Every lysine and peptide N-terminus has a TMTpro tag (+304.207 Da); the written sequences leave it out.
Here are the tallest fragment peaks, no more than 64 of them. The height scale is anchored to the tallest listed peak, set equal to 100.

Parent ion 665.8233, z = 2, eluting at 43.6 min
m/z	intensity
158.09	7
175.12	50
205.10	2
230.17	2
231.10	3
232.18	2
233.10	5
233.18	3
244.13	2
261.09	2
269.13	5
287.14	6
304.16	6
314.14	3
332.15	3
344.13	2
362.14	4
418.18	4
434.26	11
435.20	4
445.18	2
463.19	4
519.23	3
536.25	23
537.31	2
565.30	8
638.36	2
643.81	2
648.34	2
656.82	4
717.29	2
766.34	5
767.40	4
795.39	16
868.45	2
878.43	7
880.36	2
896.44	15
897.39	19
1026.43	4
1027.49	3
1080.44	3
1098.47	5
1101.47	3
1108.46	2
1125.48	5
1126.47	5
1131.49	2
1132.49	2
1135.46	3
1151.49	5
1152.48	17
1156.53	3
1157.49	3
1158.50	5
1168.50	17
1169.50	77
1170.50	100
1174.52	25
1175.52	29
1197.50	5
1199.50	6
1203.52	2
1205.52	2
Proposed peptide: EMTETMER
ID confidence: 99%
Formula: C47[13C]7H92N12[15N]2O20S2; Mass error: +6.8 ppm; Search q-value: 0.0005; Source protein: Unconventional myosin-Va (Myo5a, Q99104); Location: 1051-1058; Measured neutral mass: 1329.632 Da
Annotation: y1-NH3 at 158.09; y1 at 175.12; y2-NH3 at 287.14; y2 at 304.16; int(TET-H2O) at 314.14; int(TET) at 332.15; int(MTE-H2O) at 344.13; int(MTE) at 362.14; y3-NH3 at 418.18; b1 at 434.26; y3 at 435.20; int(MTET) at 463.19; y4-NH3 at 519.23; y4 at 536.25; a2 at 537.31; b2 at 565.30; a3 at 638.36; b3-H2O at 648.34; parent-H2O++ at 656.82; y6 at 766.34; a4 at 767.40; b4 at 795.39; a5 at 868.45; b5-H2O at 878.43; y7-NH3 at 880.36; b5 at 896.44; y7 at 897.39; b6 at 1027.49; b7 at 1156.53

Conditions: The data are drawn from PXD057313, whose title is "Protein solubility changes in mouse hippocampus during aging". The sample originates from Mus musculus. The sample: run type: fraction series; material: hippocampus; fraction: 15. The digestion used trypsin. Fragmentation by HCD; spectra measured on Orbitrap Exploris 480.